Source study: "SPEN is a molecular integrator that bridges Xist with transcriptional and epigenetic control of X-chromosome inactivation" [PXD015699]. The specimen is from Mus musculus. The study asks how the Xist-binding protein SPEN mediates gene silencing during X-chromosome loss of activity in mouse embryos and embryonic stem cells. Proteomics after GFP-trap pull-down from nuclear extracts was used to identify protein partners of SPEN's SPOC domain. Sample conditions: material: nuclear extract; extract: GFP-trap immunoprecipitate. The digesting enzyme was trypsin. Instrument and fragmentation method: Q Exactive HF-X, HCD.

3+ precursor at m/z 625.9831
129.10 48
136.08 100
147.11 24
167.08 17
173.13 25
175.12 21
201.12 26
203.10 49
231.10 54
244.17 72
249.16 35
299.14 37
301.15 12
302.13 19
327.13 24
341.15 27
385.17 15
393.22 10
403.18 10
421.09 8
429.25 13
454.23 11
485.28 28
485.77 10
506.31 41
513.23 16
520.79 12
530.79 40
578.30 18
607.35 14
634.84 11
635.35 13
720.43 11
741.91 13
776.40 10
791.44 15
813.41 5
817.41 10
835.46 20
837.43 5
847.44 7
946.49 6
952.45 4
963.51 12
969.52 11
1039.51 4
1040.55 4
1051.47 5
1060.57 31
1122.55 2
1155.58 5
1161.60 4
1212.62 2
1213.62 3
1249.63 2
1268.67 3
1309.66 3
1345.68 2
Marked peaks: y1 (147.11); y2 (244.17); y5 (607.35); y6 (720.43); y7 (835.46); y8 (963.51); y9 (1060.57); y9++ (530.79); y10 (1161.60); y12 (1345.68); b2 (231.10); b3 (302.13); b4 (403.18); y1-H2O (129.10); y8-NH3 (946.49); b4-H2O (385.17); b5-H2O (513.23); a2 (203.10); internal-IS-CO (173.13); internal-IS (201.12); internal-ATQ (301.15); internal-PQD (341.15); internal-PQDI (454.23); imm. Y (136.08)
ID: TEATQPSTPQDISYLPK [99%]
Modifications: none; Molecular formula: C82H130N20O30; Calculated monoisotopic mass: 1874.9262 Da; Precursor mass error: +0.7 ppm; Share of listed intensity explained: 61%; Bonds covered: 12 of 16; From protein: Sal-like protein 4 (Sall4, Q8BX22); Residues: 152-168; Organism: Mus musculus; Stretches of unproven order: T1-E2, P6-S7, S13-L15